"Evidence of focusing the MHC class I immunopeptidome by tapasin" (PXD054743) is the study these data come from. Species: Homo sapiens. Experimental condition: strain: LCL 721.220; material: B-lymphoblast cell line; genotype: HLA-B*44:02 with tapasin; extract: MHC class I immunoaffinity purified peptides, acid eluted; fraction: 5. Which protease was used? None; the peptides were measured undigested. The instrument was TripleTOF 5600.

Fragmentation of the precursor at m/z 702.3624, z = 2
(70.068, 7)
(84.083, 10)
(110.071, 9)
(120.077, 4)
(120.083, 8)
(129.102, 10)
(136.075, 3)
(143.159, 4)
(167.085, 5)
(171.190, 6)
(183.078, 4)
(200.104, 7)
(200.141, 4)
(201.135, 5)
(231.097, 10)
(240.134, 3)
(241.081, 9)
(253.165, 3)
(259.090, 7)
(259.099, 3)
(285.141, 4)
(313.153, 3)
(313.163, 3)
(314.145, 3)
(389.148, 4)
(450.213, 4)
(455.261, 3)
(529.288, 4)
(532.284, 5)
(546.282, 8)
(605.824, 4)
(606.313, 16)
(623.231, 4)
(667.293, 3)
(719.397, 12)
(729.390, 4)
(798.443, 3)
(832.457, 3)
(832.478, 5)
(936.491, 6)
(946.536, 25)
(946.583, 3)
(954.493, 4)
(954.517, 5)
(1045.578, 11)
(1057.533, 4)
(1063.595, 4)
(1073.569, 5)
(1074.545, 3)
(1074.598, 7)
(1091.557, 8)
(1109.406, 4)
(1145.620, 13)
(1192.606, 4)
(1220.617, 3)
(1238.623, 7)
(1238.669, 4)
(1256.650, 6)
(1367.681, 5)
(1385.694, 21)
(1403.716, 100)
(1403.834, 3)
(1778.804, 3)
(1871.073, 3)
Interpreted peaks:
- 110.071: imm H
- 231.097: a(2)
- 241.081: b(2)-H2O
- 259.090: b(2)
- 313.153: y(2)
- 314.145: internal-AQN
- 450.213: y(3)
- 546.282: b(9)++
- 606.313: y(4)
- 719.397: y(5)
- 832.478: y(6)
- 936.491: b(8)-H2O
- 954.493: b(8)
- 1091.557: b(9)
- 1145.620: y(9)
- 1220.617: b(10)-H2O
- 1238.623: b(10)
- 1256.650: y(10)-H2O
Rank 1: EEAQNLIRHFF, high
Mods: none; Calculated mass: 1402.6993 Da; Intensity explained: 28%; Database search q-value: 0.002; Taxon: Homo sapiens; Order not fixed by the main ion series: A3-N5